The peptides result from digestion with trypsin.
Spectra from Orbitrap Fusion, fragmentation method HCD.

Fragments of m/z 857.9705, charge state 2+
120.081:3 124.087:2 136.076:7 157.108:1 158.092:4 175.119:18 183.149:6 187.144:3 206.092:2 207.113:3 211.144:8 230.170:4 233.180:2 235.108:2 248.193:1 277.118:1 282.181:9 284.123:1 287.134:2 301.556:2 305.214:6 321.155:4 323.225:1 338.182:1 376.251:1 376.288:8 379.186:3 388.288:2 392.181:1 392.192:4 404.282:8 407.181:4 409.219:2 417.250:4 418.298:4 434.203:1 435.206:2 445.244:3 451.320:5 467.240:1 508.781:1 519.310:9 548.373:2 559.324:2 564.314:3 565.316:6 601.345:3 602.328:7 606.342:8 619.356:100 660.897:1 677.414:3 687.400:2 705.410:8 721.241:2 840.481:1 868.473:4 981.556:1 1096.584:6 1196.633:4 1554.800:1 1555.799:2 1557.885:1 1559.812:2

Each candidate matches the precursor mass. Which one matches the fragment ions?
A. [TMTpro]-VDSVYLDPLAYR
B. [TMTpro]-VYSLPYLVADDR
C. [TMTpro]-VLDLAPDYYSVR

A ([TMTpro]-VDSVYLDPLAYR). b and y ions with a match: 12 for A, 2 for B and 2 for C.

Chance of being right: 99%
Ions assigned: y5 at 619.356; y1 at 175.119; b2 at 519.310; int. PLA at 282.181; int. PL at 211.144; b1 at 404.282; a1 at 376.288; b4 at 705.410; b3 at 606.342; y5-NH3 at 602.328; immonium Y at 136.076; b7 at 1096.584; int. PL-CO at 183.149; whole tag at 305.214; y1-NH3 at 158.092; y3-NH3 at 392.192; y10 at 1196.633; b5 at 868.473; y2-NH3 at 321.155; int. AY-CO at 207.113; int. PLAY at 445.244; a4 at 677.414; int. AY at 235.108; b4-H2O at 687.400; y3 at 409.219; y2 at 338.182; y1-H2O at 157.108; int. YLD at 392.181; b6 at 981.556; a5 at 840.481